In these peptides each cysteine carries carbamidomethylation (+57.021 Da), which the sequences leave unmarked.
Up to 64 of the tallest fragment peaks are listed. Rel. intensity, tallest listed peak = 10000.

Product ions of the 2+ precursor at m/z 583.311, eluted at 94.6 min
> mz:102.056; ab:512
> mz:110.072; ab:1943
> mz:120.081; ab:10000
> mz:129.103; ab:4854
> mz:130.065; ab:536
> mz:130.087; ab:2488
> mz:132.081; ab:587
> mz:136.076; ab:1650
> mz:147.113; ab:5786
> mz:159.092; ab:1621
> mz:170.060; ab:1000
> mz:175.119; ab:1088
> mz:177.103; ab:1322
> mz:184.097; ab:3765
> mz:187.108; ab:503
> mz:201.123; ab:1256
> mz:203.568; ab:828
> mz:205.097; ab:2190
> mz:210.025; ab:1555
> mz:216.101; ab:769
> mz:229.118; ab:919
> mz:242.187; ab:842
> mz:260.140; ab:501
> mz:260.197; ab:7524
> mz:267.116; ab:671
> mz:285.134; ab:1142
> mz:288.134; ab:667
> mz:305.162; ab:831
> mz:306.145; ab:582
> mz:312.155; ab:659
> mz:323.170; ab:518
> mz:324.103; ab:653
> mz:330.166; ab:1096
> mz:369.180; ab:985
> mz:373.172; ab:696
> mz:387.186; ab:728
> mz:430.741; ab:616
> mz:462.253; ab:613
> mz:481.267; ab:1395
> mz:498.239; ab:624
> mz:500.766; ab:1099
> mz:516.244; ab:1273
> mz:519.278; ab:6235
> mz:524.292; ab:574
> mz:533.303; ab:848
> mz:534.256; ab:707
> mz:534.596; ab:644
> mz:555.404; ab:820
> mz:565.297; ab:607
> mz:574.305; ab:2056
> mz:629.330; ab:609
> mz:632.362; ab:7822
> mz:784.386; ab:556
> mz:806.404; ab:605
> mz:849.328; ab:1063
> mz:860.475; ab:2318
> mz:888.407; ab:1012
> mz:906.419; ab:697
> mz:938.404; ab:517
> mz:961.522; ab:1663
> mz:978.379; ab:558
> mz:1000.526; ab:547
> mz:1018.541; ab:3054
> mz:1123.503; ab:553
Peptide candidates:
#1 FGTK(+100.02)LGSDIK (90%)
Formula: C52H84N12O18; Monoisotopic mass: 1164.6027 Da; Precursor neutral mass: 1164.607 Da; Residues whose order the peaks leave open: S7-D8
Identified fragments: 120.081 imm F, 129.103 y1-H2O, 130.087 y1-NH3, 147.113 y1, 177.103 a2, 201.123 internal DI-CO, 205.097 b2, 229.118 internal DI, 242.187 y2-H2O, 260.140 y5++, 260.197 y2, 288.134 b3-H2O, 306.145 b3, 312.155 internal TK(+100.02)-H2O, 330.166 internal TK(+100.02), 369.180 internal GTK(+100.02)-H2O, 373.172 internal LGSD, 387.186 internal GTK(+100.02), 430.741 y7++, 462.253 y4, 481.267 y8++, 500.766 y9-H2O++, 516.244 b4-H2O, 519.278 y5, 534.256 b4, 574.305 prec-H2O++, 629.330 b5-H2O, 632.362 y6, 860.475 y7, 888.407 b8-H2O, 906.419 b8, 961.522 y8, 1000.526 y9-H2O, 1018.541 y9

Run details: This one is from Homo sapiens. Sample details: run type: pooled QC; method: Q Exactive HF-X, label-free data-dependent acquisition, unfractionated. The protease used was trypsin. Fragmentation = HCD.